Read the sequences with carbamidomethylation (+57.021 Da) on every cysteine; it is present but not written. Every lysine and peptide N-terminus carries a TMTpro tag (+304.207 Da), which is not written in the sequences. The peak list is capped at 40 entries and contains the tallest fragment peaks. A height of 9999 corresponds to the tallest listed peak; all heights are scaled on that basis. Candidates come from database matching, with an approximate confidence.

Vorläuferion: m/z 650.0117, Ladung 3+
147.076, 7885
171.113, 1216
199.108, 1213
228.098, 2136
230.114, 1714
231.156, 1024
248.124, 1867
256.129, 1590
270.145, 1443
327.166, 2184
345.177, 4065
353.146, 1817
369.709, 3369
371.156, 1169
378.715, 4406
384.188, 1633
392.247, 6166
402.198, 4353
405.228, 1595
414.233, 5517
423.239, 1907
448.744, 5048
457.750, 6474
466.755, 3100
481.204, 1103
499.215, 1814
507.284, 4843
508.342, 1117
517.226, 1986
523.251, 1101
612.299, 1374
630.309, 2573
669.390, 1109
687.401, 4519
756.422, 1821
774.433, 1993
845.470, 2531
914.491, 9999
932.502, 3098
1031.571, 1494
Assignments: 914.49 [b7-H2O]; 147.08 [y1]; 392.25 [b1]; 687.40 [b4]; 402.20 [y4]; 345.18 [y3]; 932.50 [b7]; 630.31 [y6]; 845.47 [b6]; 327.17 [y3-H2O]; 774.43 [b5]; 517.23 [y5]; 248.12 [y2]; 756.42 [b5-H2O]; 499.22 [y5-H2O]; 230.11 [y2-H2O]; 384.19 [y4-H2O]; 256.13 [int. GPT]; 1031.57 [b8]; 612.30 [y6-H2O]; 171.11 [int. PT-CO]; 199.11 [int. PT]; 371.16 [int. DGPT]; 669.39 [b4-H2O]
Putative peptide: SPPTSASVSTVIDGPTQ
Probability correct: 0.99
Also possible: none found
Chemical formula: C77[13C]7H139N19[15N]2O31
Calculated mass: 1947.0121 Da
Precursor mass error: +0.6 ppm
Bonds covered: 12 of 16
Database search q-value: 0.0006
Protein's organism: Mus musculus
Neutral mass: 1947.013 Da
Specificity: one end was not made by the enzyme

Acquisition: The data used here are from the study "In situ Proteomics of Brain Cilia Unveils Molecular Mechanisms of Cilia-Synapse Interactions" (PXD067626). In terms of species, the sample is from Mus musculus. The sample: extract: streptavidin-enriched biotinylated proteins; fraction: fraction 4. Digest: trypsin. Fragmentation technique: HCD.